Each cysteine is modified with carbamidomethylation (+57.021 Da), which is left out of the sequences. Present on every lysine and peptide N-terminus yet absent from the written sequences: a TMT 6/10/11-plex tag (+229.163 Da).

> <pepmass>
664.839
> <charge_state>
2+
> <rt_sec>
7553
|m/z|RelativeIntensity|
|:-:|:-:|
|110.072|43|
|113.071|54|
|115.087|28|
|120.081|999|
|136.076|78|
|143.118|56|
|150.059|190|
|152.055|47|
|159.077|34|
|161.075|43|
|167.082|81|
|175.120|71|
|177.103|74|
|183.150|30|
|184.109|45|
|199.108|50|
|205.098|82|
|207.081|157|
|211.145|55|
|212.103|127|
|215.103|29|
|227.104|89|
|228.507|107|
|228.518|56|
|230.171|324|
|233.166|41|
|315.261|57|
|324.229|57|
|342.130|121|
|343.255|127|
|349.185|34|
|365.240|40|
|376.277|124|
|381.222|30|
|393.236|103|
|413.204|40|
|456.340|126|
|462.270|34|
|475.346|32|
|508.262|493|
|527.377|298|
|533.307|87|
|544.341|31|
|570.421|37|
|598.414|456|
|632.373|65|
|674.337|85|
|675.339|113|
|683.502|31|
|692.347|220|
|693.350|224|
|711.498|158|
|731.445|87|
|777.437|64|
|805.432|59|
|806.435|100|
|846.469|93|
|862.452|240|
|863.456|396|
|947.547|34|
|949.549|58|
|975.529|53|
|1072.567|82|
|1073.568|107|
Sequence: YDPSIGIFGM
Certainty: almost certain, 99%
Monoisotopic mass: 1327.6685 Da | Bonds covered: 8 of 9 | Measured neutral mass: 1327.663 Da | Order not shown by the fragments: P3-S4
Peak annotations: 120.081 -> immonium F, 136.076 -> immonium Y, 150.059 -> y1, 207.081 -> y2, 230.171 -> whole tag, 365.240 -> a1, 393.236 -> b1, 413.204 -> int. DPSI, 508.262 -> b2, 674.337 -> b4-H2O, 692.347 -> b4, 777.437 -> a5, 805.432 -> b5, 862.452 -> b6, 947.547 -> a7, 975.529 -> b7

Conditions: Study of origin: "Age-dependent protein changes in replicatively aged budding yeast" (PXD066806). The sample was sourced from Saccharomyces cerevisiae. Sample conditions: strain: BY4743 (diploid); material: isolated nuclei. The digest was prepared with trypsin. The instrument in this experiment was Q Exactive.